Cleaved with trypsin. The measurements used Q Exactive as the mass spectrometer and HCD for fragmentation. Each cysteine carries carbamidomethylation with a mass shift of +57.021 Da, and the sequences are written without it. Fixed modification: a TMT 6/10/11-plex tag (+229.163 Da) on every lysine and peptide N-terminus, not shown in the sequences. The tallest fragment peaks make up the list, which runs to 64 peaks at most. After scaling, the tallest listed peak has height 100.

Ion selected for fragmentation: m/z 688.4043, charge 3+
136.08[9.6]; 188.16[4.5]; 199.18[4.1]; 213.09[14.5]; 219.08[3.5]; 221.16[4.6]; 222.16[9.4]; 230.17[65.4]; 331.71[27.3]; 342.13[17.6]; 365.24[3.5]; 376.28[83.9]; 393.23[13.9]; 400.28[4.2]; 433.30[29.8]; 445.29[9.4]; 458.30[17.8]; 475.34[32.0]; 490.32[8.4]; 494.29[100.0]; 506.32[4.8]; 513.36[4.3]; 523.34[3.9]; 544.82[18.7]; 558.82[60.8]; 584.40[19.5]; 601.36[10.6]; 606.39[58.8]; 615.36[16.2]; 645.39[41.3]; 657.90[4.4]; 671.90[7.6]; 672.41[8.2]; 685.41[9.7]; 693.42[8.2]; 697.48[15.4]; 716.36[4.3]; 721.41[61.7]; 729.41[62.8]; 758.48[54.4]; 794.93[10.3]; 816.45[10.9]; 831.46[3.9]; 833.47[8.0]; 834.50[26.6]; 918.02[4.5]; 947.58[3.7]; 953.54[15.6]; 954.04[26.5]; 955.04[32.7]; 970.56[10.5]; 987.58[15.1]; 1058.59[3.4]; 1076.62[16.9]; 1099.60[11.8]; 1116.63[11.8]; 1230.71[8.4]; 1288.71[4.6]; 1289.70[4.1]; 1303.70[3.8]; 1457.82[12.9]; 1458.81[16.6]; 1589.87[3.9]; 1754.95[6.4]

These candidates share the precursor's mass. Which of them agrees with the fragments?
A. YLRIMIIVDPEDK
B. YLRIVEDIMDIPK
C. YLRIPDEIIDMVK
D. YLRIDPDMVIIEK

C = YLRIPDEIIDMVK.

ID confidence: high, 99%
Explained peaks:
136.08 imm(Y)
213.09 PD internal
230.17 whole tag
331.71 b3^2
342.13 PDE internal
365.24 a1
376.28 y1
393.23 b1
475.34 y2
494.29 b6^2
506.32 b2
558.82 b7^2
606.39 y3
615.36 b8^2
645.39 b3-NH3
671.90 b9^2
672.41 b9^2 M+1
721.41 y4
729.41 b10^2
758.48 b4-NH3
794.93 b11^2
834.50 y5
947.58 y6
970.56 b6-NH3
987.58 b6
1076.62 y7
1099.60 b7-NH3
1116.63 b7
1288.71 y9
1457.82 b10
1458.81 b10 M+1